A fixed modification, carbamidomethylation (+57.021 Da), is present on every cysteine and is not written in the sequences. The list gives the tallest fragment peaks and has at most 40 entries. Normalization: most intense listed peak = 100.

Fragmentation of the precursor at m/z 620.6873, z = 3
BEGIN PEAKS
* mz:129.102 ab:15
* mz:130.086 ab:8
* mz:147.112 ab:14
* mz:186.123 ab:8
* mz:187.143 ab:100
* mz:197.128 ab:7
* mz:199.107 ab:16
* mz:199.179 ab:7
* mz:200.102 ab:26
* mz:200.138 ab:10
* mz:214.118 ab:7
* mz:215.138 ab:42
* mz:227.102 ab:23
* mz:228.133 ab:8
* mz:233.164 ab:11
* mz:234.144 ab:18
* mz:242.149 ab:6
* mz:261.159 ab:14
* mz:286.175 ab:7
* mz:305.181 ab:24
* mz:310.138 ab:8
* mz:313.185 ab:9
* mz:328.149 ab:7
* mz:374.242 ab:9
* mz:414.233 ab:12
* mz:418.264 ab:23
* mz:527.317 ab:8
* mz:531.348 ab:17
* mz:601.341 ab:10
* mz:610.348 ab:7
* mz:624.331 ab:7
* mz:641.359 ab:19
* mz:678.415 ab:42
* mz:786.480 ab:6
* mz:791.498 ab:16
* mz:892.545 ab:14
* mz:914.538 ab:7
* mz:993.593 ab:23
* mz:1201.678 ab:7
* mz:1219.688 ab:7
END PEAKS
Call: TLAQLNPETTLFIIASK (secure, 99%)
Mods: none
Molecular formula: C85H142N20O26
Theoretical neutral mass: 1859.0404 Da
Precursor mass error: -0.2 ppm
Share of listed intensity explained: 95%
Cleavages seen: 14 of 16
Order not fixed by the main ion series: T1-L2, P7-E8
Ion assignments: 147.112 y1 | 234.144 y2 | 305.181 y3 | 418.264 y4 | 531.348 y5 | 678.415 y6 | 791.498 y7 | 892.545 y8 | 993.593 y9 | 1219.688 y11 | 610.348 y11^2 | 215.138 b2 | 286.175 b3 | 414.233 b4 | 527.317 b5 | 641.359 b6 | 129.102 y1-18 | 130.086 y1-17 | 1201.678 y11-18 | 601.341 y11-18^2 | 197.128 b2-18 | 624.331 b6-17 | 187.143 a2 | 199.107 int(PE-28) | 200.102 int(AQ) | 200.138 int(LN-28) | 227.102 int(PE) | 228.133 int(LN) | 233.164 int(LF-28) | 242.149 int(QL) | 261.159 int(LF) | 310.138 int(PET-18) | 313.185 int(LAQ) | 328.149 int(PET) | 374.242 int(LFI)

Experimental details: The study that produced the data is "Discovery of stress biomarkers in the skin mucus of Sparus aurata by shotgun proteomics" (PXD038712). Origin (species): Sparus aurata. The sample: material: skin mucus; treatment: hypoxia. Proteins were cut into peptides with trypsin. Run on Q Exactive.